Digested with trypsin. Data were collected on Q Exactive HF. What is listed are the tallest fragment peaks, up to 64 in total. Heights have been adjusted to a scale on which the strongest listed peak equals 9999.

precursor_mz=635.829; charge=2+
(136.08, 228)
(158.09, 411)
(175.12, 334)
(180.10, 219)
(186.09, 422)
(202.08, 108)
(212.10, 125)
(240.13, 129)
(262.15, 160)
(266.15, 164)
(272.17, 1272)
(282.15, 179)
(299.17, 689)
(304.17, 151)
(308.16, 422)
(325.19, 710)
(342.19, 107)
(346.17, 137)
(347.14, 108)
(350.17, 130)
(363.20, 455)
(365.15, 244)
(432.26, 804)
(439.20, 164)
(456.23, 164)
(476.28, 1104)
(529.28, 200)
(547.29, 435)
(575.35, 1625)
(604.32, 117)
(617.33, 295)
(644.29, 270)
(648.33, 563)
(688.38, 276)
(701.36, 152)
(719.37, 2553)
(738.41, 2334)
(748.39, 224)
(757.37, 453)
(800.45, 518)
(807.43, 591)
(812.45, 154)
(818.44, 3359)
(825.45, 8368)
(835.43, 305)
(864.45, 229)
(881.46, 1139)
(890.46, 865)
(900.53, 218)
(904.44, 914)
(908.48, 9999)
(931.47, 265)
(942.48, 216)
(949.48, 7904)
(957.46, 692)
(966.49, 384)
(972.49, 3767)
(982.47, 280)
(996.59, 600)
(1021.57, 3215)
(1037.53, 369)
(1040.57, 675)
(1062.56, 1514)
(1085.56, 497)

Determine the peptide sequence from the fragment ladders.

Precursor record: m/z 635.829 | charge 2+ | neutral mass 1269.643 Da.

Take water plus a proton (19.018) as the start and read the y series from the C-terminus:
y1 175.12: +156.10 = R
y2 262.15: +87.03 = S
y3 363.20: +101.05 = T
y4 476.28: +113.08 = L/I
y5 575.35: +99.07 = V
y6 738.41: +163.06 = Y
y7 825.45: +87.04 = S
y8 972.49: +147.04 = M(+15.99)
y9 1085.56: +113.07 = L/I
Beyond the last y ion, up to the whole peptide (MH+): 185.09 = possibly A + N, or G + Q (order not shown)

b ions read from the N-terminal end; the starting point is a proton (1.007):
b2 186.09: +185.08 = possibly A + N, or G + Q (order not shown)
b3 299.17: +113.08 = L/I

Result: (185.08 Da)LM[+15.9949]SYVLTSR, incomplete where a mass is shown. L is written for L/I.

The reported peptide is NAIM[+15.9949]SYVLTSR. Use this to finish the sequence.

- NA: calculated 185.080, observed 185.08
Whole peptide: calculated 1269.639 Da, measured 1269.643.

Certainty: 99%
Fragment matches:
- 908.48: y8-CH4SO+
- 825.45: y7+
- 972.49: y8+
- 1021.57: y9-CH4SO+
- 738.41: y6+
- 575.35: y5+
- 476.28: y4+
- 299.17: b3+
- 807.43: y7-H2O+
- 1085.56: y9+
- 363.20: y3+
- 186.09: b2+
- 158.09: a2+
- 175.12: y1+
- 136.08: Y immonium
- 282.15: b3-NH3+
- 262.15: y2+
- 346.17: y3-NH3+
- 350.17: internal-SYV